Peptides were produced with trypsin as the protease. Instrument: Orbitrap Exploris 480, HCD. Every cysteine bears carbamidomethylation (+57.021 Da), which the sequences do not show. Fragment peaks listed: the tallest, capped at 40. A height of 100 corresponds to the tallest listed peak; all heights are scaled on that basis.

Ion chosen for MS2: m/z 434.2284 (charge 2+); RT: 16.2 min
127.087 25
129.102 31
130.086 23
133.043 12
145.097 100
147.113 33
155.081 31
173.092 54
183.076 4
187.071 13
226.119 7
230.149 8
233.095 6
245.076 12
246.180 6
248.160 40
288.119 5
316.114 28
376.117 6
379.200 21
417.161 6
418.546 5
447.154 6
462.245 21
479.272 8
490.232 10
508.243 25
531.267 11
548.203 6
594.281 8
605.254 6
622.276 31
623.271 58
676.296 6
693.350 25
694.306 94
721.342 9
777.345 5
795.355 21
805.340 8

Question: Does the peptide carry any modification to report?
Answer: Negative.

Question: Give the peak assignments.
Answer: 147.11 (y1 +K); 246.18 (y2 +V); 462.25 (b4); 622.28 (b5 +C); 721.34 (b6 +V); 129.10 (y1-H2O); 130.09 (y1-NH3); 605.25 (b5-NH3); 594.28 (a5); 693.35 (a6); 133.04 (C(cam) immonium)

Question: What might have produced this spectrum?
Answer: RAYACVK
Match confidence: 0.95

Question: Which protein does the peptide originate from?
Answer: Probable ubiquitin carboxyl-terminal hydrolase FAF-X (LOC113493011, A0A7E5VE91), residues 31 to 37.

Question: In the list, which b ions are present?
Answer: b4, b5 and b6.

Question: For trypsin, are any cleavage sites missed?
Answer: Missed cleavages: 1; C-terminal to R1.

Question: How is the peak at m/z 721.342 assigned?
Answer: m/z 721.342 is assigned as b6, that is, the first 6 residues (RAYACV), charge 1+.